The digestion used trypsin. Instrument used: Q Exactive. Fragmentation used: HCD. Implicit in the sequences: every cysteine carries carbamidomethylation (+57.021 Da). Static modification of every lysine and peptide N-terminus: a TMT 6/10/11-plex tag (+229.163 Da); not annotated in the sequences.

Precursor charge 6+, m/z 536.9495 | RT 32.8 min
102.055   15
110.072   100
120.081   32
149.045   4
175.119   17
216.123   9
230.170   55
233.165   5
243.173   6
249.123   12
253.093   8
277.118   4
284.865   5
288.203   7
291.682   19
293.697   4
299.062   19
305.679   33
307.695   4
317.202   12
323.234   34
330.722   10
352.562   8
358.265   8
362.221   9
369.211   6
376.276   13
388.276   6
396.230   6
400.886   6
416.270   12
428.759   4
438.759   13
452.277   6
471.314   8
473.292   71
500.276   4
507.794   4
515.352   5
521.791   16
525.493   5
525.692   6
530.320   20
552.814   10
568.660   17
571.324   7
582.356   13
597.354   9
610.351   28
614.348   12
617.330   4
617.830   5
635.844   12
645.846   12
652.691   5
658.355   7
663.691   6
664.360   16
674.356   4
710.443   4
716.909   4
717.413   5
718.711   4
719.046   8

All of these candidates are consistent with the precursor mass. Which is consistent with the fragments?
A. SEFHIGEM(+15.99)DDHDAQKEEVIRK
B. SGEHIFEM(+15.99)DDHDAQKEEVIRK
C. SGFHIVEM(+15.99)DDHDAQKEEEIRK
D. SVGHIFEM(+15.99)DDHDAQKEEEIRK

(D)

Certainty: almost certain, 99%
Labelled peaks: 110.072: immonium H, 473.292: b3, 230.170: intact tag, 323.234: y3++, 305.679: b4++, 120.081: immonium F, 610.351: b4, 530.320: y9+++, 568.660: y10+++, 102.055: immonium E, 582.356: a4, 376.276: y1, 249.123: int FE-CO, 614.348: y11+++, 416.270: b2, 317.202: b1, 362.221: b5++, 253.093: int DH, 358.265: y1-H2O, 452.277: y5++, 388.276: a2, 652.691: y12+++, 515.352: y2-NH3, 500.276: b7++, 277.118: int FE, 507.794: y6-H2O++